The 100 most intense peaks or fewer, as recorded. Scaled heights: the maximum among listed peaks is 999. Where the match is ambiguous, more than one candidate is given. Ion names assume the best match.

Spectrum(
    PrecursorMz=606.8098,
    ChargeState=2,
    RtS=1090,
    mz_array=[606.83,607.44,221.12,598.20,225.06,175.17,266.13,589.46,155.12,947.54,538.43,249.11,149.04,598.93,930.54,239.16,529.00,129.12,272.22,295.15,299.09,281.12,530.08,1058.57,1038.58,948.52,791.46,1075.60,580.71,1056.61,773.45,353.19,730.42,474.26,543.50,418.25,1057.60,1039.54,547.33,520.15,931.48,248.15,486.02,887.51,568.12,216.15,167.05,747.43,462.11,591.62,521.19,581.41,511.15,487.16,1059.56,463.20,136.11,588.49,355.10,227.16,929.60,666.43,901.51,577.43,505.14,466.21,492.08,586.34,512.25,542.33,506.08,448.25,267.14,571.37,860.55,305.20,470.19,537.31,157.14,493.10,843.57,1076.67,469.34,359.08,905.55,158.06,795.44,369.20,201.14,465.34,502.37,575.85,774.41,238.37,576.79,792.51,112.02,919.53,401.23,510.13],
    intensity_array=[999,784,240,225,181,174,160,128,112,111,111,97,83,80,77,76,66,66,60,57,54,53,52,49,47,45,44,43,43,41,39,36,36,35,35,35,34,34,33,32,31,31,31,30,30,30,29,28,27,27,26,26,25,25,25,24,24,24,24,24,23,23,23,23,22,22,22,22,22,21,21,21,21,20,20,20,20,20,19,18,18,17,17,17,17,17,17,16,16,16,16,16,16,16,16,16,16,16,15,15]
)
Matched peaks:
  157.14 y1-H2O
  175.17 y1
  248.15 b2-H2O
  249.11 b2-NH3
  266.13 b2
  353.19 b3
  401.23 y3-NH3
  418.25 y3
  448.25 b4-H2O
  465.34 y8-H2O++
  466.21 b4
  474.26 y8++
  537.31 b5
  538.43 y9++
  547.33 y4
  598.20 parent-H2O++
  666.43 b6
  730.42 y6-NH3
  747.43 y6
  795.44 b7
  843.57 y7-NH3
  860.55 y7
  947.54 y8
  948.52 y8 13C
  1038.58 b9
  1039.54 b9 13C
  1058.57 y9-NH3
  1059.56 y9-NH3 13C
  1075.60 y9
  1076.67 y9 13C
Candidate sequences:
  HQSIAEESRR	99%
Theoretical neutral mass: 1211.6007 Da
Matched intensity: 26%
Backbone bonds with an ion: 8 of 9
Species: Trypanosoma brucei
Observed mass: 1211.605 Da

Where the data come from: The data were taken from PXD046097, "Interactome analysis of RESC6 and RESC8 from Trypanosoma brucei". The sample under study is from Trypanosoma brucei. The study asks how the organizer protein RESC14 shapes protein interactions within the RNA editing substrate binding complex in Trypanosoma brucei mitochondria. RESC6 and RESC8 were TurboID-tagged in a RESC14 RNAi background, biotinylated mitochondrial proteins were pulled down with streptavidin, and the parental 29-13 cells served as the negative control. The sample: strain: procyclic form 29-13; material: mitochondrial extract; extract: streptavidin pulldown of biotinylated proteins; genotype: RESC8-TurboID, RESC14 RNAi. For digestion, trypsin was used. Instrument: Orbitrap Fusion Lumos (fragmentation by HCD). Fragments were measured at unit resolution, so match them within 0.5 m/z.